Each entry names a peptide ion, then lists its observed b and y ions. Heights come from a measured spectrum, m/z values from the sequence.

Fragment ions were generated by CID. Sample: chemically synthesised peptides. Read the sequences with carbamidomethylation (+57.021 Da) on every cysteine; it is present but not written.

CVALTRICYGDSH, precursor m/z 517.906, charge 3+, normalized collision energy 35
156.08;1 "y1"
208.08;1 "y4^2+"
243.11;5 "y2"
260.11;6 "b2"
289.61;1 "y5^2+"
331.14;5 "b3"
351.19;2 "b6^2+"
358.14;1 "y3"
407.73;1 "b7^2+"
415.16;1 "y4"
426.17;2 "y7^2+"
444.23;2 "b4"
487.75;2 "b8^2+"
504.22;4 "y8^2+"
545.28;1 "b5"
554.75;12 "y9^2+"
569.28;2 "b9^2+"
578.22;2 "y5"
597.79;1 "b10^2+"
611.29;14 "y10^2+"
646.81;100 "y11^2+"
655.30;5 "b11^2+"
696.34;3 "y12^2+"
698.82;1 "b12^2+"
701.38;1 "b6"
738.25;2 "y6"
814.46;1 "b7"
851.34;1 "y7"
974.49;1 "b8"
1007.44;1 "y8"
1108.48;1 "y9"
1137.55;1 "b9"

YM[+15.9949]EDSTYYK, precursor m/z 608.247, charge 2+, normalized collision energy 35
287.65;1 "y4^2+"
310.18;7 "y2"
311.11;17 "b2"
331.16;1 "y5^2+"
388.68;1 "y6^2+"
440.15;5 "b3"
453.20;1 "y7^2+"
473.24;5 "y3"
526.72;14 "y8^2+"
555.18;7 "b4"
574.29;4 "y4"
642.21;1 "b5"
661.32;11 "y5"
743.26;1 "b6"
776.35;18 "y6"
905.39;100 "y7"
906.32;44 "b7"
1052.42;9 "y8"
1069.38;3 "b8"

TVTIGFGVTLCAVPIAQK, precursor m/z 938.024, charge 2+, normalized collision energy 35
275.17;1 "y2"
302.17;1 "b3"
346.21;10 "y3"
415.26;1 "b4"
459.29;1 "y4"
472.28;1 "b5"
500.29;2 "y9^2+"
556.35;100 "y5"
600.34;3 "y11^2+"
619.34;10 "b6"
655.41;17 "y6"
676.37;2 "b7"
702.39;2 "y13^2+"
726.45;12 "y7"
730.90;3 "y14^2+"
775.43;7 "b8"
787.44;8 "y15^2+"
837.97;12 "y16^2+"
876.48;4 "b9"
886.48;31 "y8"
887.50;34 "y17^2+"
989.57;62 "b10"
999.57;14 "y9"
1100.61;28 "y10"
1149.60;4 "b11"
1199.68;6 "y11"
1220.63;4 "b12"
1256.70;16 "y12"
1319.70;21 "b13"
1403.77;3 "y13"
1416.76;2 "b14"
1460.79;7 "y14"
1529.84;7 "b15"
1573.88;1 "y15"
1600.88;3 "b16"
1728.94;2 "b17"
1773.99;1 "y17"

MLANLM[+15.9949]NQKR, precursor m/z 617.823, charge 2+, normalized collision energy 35
175.12;3 "y1"
245.13;15 "b2"
303.21;8 "y2"
316.17;11 "b3"
346.68;2 "y5^2+"
403.22;7 "y6^2+"
430.21;9 "b4"
431.27;12 "y3"
460.24;28 "y7^2+"
495.76;100 "y8^2+"
543.30;23 "b5"
545.32;30 "y4"
552.30;34 "y9^2+"
690.33;6 "b6"
692.35;32 "y5"
804.37;8 "b7"
805.43;22 "y6"
919.48;27 "y7"
932.43;4 "b8"
990.51;35 "y8"
1060.53;10 "b9"
1103.60;2 "y9"

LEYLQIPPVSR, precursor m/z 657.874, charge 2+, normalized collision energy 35
243.13;3 "b2"
262.15;4 "y2"
278.17;1 "y5^2+"
361.22;1 "y3"
398.74;2 "y7^2+"
406.20;8 "b3"
455.28;1 "y8^2+"
458.27;3 "y4"
519.28;9 "b4"
536.81;9 "y9^2+"
555.32;100 "y5"
601.33;1 "y10^2+"
647.34;14 "b5"
668.41;21 "y6"
760.42;60 "b6"
796.47;17 "y7"
857.48;2 "b7"
909.55;5 "y8"
954.53;1 "b8"
1053.60;6 "b9"
1072.61;4 "y9"
1140.63;1 "b10"
1201.66;1 "y10"

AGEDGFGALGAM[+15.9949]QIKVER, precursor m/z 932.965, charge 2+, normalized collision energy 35
304.16;12 "y2"
373.14;5 "b4"
403.23;31 "y3"
430.16;7 "b5"
531.32;52 "y4"
577.23;9 "b6"
580.83;4 "y10^2+"
616.34;13 "y11^2+"
634.25;5 "b7"
644.41;26 "y5"
644.86;26 "y12^2+"
705.28;18 "b8"
718.39;7 "y13^2+"
731.85;5 "b15^2+"
772.47;46 "y6"
781.39;6 "b16^2+"
818.37;25 "b9"
868.94;7 "y16^2+"
875.39;7 "b10"
897.45;10 "y17^2+"
919.50;29 "y7"
946.43;5 "b11"
990.54;19 "y8"
1047.56;100 "y9"
1093.46;4 "b12"
1160.65;39 "y10"
1221.52;5 "b13"
1231.68;15 "y11"
1288.70;25 "y12"
1334.60;8 "b14"
1435.77;3 "y13"
1462.70;3 "b15"
1492.79;4 "y14"
1561.77;4 "b16"
1607.82;8 "y15"
1736.86;1 "y16"

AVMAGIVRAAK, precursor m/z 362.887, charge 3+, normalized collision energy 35
145.10;1 "y3^2+"
147.11;1 "y1"
171.11;9 "b2"
218.15;1 "y2"
223.15;1 "y4^2+"
289.19;1 "y3"
302.15;1 "b3"
329.22;1 "y6^2+"
357.73;2 "y7^2+"
373.19;1 "b4"
393.25;5 "y8^2+"
399.74;1 "b8^2+"
430.21;1 "b5"
445.29;1 "y4"
458.77;100 "y9^2+"
508.31;2 "y10^2+"
543.30;1 "b6"
544.36;1 "y5"
642.36;1 "b7"
657.44;1 "y6"
714.46;1 "y7"
785.50;1 "y8"
798.47;1 "b8"

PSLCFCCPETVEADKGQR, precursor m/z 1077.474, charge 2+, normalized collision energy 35
360.20;6 "y3"
458.21;6 "b4"
488.29;49 "y4"
502.26;2 "y9^2+"
603.32;9 "y5"
605.28;5 "b5"
615.31;1 "y11^2+"
674.36;23 "y6"
695.33;1 "y12^2+"
765.31;5 "b6"
775.34;4 "y13^2+"
803.40;36 "y7"
848.87;10 "y14^2+"
902.47;32 "y8"
925.34;10 "b7"
926.39;3 "b16^2+"
928.89;22 "y15^2+"
985.43;28 "y16^2+"
1003.52;33 "y9"
1022.39;3 "b8"
1028.95;17 "y17^2+"
1132.56;6 "y10"
1151.43;13 "b9"
1229.61;100 "y11"
1252.48;5 "b10"
1351.55;7 "b11"
1389.64;55 "y12"
1480.59;10 "b12"
1549.67;35 "y13"
1551.63;6 "b13"
1666.65;31 "b14"
1696.74;19 "y14"
1794.75;8 "b15"
1851.77;1 "b16"
1856.77;6 "y15"
1969.86;1 "y16"
1979.83;8 "b17"

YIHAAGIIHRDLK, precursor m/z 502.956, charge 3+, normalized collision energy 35
147.11;1 "y1"
243.13;2 "b4^2+"
260.20;34 "y2"
266.17;1 "y4^2+"
277.15;5 "b2"
334.70;1 "y5^2+"
375.22;1 "y3"
391.24;1 "y6^2+"
414.21;10 "b3"
420.24;1 "b8^2+"
447.78;1 "y7^2+"
476.29;2 "y8^2+"
485.25;7 "b4"
488.77;1 "b9^2+"
511.81;5 "y9^2+"
531.32;1 "y4"
547.33;25 "y10^2+"
556.29;2 "b5"
566.82;1 "b10^2+"
613.31;1 "b6"
615.86;100 "y11^2+"
624.34;81 "b11^2+"
668.38;2 "y5"
672.40;4 "y12^2+"
680.88;6 "b12^2+"
726.39;3 "b7"
781.47;1 "y6"
839.48;1 "b8"
894.55;1 "y7"
976.54;1 "b9"
1022.61;1 "y9"